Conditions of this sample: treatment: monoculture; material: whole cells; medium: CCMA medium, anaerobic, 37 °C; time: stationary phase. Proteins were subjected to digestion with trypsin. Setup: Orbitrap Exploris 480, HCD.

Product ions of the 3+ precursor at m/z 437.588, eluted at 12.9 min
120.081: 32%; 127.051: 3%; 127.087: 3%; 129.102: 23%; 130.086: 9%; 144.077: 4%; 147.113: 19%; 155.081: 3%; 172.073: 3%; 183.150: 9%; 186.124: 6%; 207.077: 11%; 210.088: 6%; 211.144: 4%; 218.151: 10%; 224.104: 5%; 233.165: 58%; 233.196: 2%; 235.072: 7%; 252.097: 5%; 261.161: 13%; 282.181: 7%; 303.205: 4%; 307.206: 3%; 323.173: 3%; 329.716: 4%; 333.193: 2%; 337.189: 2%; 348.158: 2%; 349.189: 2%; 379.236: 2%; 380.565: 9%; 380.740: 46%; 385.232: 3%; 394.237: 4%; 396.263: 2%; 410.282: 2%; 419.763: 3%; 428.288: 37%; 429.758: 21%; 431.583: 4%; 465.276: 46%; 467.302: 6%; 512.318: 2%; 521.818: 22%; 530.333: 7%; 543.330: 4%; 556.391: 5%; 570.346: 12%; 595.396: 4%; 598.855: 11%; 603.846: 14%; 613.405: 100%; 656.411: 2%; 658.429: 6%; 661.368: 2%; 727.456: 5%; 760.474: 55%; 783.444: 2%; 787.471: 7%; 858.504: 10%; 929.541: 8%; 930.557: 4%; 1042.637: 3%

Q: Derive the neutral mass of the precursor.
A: A neutral mass of 1309.742 Da follows from (m/z − 1.00728) × 3.

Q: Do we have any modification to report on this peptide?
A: None to report.

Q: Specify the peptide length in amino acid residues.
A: 13 amino acid residues.

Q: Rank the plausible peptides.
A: {"NGPLAAEKVQGVK": 0.99}

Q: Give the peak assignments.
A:
y1: 147.113
y3: 303.205
y5: 530.333
y6: 658.429
y6²⁺: 329.716
y7: 787.471
y7²⁺: 394.237
y8: 858.504
y8²⁺: 429.758
y9: 929.541
y9²⁺: 465.276
y10: 1042.637
y10²⁺: 521.818
y11²⁺: 570.346
y11³⁺: 380.565
y12²⁺: 598.855
b2: 172.073
y1-H2O: 129.102
y1-NH3: 130.086
y7-H2O²⁺: 385.232
b3-NH3: 252.097
a2: 144.077
parent-H2O³⁺: 431.583
internal-PLA: 282.181
Likely also present: LFGKPIAK, charge 2, m/z 437.28; its peaks: y2 218.151, b2 261.161, y4 428.288, b5 543.330, y6 613.405, b6 656.411, b7 727.456, y7 760.474